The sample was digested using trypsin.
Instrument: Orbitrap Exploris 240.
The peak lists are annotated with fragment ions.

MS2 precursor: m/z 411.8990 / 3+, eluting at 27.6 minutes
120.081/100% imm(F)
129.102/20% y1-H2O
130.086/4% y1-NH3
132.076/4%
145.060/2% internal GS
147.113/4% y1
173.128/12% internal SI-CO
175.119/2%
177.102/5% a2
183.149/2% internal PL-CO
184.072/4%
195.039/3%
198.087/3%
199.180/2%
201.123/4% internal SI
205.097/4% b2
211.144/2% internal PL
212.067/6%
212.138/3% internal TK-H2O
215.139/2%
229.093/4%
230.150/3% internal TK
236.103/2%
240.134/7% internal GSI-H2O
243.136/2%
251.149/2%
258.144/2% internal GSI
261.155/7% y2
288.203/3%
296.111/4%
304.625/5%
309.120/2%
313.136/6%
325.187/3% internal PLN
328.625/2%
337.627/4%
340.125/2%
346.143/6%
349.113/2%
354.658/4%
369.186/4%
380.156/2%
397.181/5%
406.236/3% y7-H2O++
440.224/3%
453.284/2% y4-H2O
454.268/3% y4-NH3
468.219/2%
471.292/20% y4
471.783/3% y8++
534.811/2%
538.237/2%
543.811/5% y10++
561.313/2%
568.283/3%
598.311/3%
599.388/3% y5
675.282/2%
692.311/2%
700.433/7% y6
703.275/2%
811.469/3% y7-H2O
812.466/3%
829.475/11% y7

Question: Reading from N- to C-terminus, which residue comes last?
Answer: The residue is lysine (K).

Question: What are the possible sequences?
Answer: FGSIETKPLNK (prob. 99%)

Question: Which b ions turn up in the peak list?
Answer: b2.